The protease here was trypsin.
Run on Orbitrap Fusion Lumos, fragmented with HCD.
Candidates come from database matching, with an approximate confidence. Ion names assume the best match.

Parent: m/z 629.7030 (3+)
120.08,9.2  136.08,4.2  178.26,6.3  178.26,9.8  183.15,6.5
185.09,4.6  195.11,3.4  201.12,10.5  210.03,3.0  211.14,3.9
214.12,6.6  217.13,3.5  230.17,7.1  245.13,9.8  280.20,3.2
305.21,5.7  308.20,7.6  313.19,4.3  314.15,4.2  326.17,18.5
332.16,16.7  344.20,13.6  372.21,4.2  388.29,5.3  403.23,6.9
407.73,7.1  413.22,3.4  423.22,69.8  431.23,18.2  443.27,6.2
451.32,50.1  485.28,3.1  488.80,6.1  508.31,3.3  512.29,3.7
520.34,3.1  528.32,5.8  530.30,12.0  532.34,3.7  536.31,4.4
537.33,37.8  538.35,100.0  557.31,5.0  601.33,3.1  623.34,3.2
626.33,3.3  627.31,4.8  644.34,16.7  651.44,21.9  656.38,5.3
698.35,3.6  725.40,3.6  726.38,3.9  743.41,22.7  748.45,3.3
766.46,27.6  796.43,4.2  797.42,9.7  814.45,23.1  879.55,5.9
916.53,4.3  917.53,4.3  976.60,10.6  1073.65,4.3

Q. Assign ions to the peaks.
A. y1 +K(+304.21) at 451.32, y2 +S at 538.35, y3 +L at 651.44, y4 +D at 766.46, y5 +L at 879.55, y6 +P at 976.60, y6^2 at 488.80, y7 +P at 1073.65, y7^2 at 537.33, b2 +SP at 185.09, b3 +F at 332.16, b4 +V at 431.23, b5 +V at 530.30, b6 +N at 644.34, b7 +V at 743.41, b8 +A at 814.45, y2-H2O at 520.34, y4-H2O at 748.45, y7-H2O^2 at 528.32, b3-H2O at 314.15, b4-H2O at 413.22, b5-H2O at 512.29, b6-H2O at 626.33, b6-NH3 at 627.31, b7-H2O at 725.40, b7-NH3 at 726.38, b8-H2O at 796.43, b8-NH3 at 797.42, a4 at 403.23, internal PL-CO at 183.15, internal PP at 195.11, internal LS at 201.12, internal PL at 211.14, internal VN at 214.12, internal PF-CO at 217.13, internal PF at 245.13, internal PPL at 308.20, internal VVN at 313.19, internal PLD at 326.17, internal PFV at 344.20, internal PPLD at 423.22, internal PFVV at 443.27, internal PPLDL at 536.31, internal PFVVN at 557.31, internal PPLDLS at 623.34, internal PFVVNV at 656.38, imm. F at 120.08, intact tag at 305.21

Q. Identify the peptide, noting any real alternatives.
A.
  SPFVVNVAPPLDLSK(+304.21), probability 0.99

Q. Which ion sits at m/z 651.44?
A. m/z 651.44 is identified as y3, representing the last 3 residues (LSK), charge 1+.

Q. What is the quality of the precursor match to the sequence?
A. Using the theoretical m/z of 629.7019, one obtains an error of +1.8 ppm.

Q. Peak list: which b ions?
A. b2, b3, b4, b5, b6, b7 and b8.

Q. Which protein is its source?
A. Filamin-C (Flnc, Q8VHX6), residues 955 to 969.